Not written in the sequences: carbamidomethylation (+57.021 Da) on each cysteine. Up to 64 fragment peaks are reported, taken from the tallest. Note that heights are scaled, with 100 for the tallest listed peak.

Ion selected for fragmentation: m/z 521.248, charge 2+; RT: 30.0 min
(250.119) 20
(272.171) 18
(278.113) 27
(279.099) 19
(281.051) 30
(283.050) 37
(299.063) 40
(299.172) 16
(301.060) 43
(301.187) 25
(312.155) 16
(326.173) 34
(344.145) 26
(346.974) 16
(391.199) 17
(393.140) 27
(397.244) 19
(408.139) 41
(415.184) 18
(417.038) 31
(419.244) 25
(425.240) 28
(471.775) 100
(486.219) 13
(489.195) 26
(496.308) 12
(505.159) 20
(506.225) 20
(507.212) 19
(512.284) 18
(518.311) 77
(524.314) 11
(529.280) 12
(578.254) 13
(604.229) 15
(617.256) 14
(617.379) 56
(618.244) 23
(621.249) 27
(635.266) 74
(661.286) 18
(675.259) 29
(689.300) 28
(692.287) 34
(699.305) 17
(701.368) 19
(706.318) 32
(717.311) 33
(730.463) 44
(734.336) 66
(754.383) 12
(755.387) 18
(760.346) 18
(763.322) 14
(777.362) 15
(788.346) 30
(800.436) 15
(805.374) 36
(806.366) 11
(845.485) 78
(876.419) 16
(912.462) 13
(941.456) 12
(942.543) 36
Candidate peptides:
1. LNYDEVAAF (confident, 98%)
Modifications: none; Molecular formula: C48H68N10O16; Explained intensity: 28%; Backbone bonds with an ion: 6 of 8; Termini: one end was not made by the enzyme; Residues whose order the peaks leave open: L1-Y3
Peak assignments: b3 (391.199), b4 (506.225), b5 (635.266), b6 (734.336), b7 (805.374), b8 (876.419), b4-NH3 (489.195), b5-H2O (617.256), b5-NH3 (618.244), b6-NH3 (717.311), b7-NH3 (788.346), internal DEV (344.145), internal NYD (393.140), internal YDE (408.139), internal DEVA (415.184), internal YDEV (507.212)

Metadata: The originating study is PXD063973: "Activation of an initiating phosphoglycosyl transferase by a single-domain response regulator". The material is from Myxococcus xanthus DK 1622. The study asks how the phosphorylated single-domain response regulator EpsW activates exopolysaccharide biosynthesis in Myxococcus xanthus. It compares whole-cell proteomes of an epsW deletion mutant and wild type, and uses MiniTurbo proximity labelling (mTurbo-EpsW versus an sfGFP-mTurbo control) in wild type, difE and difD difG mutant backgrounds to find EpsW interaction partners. Sample details: strain: DK1622 background; material: cells. The protease used was trypsin. The peptide ions were fragmented by HCD; the mass spectrometer was Orbitrap Exploris 480.